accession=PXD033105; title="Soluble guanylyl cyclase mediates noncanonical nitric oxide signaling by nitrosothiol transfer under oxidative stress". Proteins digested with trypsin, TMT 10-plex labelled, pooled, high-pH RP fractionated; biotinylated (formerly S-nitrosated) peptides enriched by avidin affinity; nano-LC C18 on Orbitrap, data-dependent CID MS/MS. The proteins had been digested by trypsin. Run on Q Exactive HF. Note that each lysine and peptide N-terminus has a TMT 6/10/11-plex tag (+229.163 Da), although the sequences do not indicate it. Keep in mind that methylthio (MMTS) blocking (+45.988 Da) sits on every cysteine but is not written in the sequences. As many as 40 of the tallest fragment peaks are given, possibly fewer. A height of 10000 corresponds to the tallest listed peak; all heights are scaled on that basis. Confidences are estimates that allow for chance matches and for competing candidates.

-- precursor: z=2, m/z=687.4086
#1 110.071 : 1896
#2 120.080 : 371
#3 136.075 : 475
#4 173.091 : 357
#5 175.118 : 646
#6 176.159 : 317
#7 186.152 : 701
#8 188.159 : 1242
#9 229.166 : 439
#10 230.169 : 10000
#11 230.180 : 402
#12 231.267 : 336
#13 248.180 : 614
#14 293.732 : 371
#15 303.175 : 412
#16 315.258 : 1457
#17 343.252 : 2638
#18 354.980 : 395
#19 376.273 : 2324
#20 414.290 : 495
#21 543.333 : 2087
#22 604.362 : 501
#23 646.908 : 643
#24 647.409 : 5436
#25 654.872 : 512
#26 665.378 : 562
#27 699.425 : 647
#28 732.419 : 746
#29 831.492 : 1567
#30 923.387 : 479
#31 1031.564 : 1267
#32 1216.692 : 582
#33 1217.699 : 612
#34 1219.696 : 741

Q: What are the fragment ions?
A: 376.273 is y1; 604.362 is y4; 732.419 is y6; 831.492 is y7; 1031.564 is y9; 343.252 is b1; 414.290 is b2; 543.333 is b3; 699.425 is b5; 315.258 is a1; 230.169 is cleaved tag

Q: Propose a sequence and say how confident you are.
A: IAEVGAGGNK [near certain, 99%]